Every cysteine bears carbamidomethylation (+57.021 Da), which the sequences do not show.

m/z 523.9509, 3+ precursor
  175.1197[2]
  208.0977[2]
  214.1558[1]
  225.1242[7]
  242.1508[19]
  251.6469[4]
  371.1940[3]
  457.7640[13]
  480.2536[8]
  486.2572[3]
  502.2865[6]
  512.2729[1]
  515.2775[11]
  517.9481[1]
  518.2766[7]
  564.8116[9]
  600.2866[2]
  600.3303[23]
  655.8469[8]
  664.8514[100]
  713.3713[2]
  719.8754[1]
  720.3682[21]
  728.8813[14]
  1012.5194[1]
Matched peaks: y12^2+ = 664.8514 | y11^2+ = 600.3303 | y13-17^2+ = 720.3682 | b2 = 242.1508 | y13^2+ = 728.8813 | y8^2+ = 457.7640 | y9^2+ = 515.2775 | y10^2+ = 564.8116 | y12-18^2+ = 655.8469 | parent-17^3+ = 518.2766 | b2-17 = 225.1242 | y4 = 502.2865 | y4^2+ = 251.6469 | b3 = 371.1940 | y13^3+ = 486.2572 | y6-17 = 713.3713 | y1 = 175.1197 | y5-17 = 600.2866 | y9-17 = 1012.5194 | y13-18^2+ = 719.8754 | a2 = 214.1558 | parent-18^3+ = 517.9481
Leading candidate: LQEAVDALLDNGRR (0.99)
Mods: none
Chemical formula: C65H112N22O23
Precursor mass error: +2.4 ppm
Bond coverage: 8 of 13
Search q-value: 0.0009
Source protein: DNA-directed RNA polymerase subunit beta' (rpoC, P0A8T8)
Residues: 299-312
Taxon: Escherichia coli
Measured neutral mass: 1568.831 Da

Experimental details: Taxonomy: Escherichia coli. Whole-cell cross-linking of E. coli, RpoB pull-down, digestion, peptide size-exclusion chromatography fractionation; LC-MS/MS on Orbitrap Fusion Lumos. Recorded for this sample: fraction: peptide SEC fraction 10. Protease used: trypsin. MS instrument: Orbitrap Fusion Lumos | fragmentation: HCD.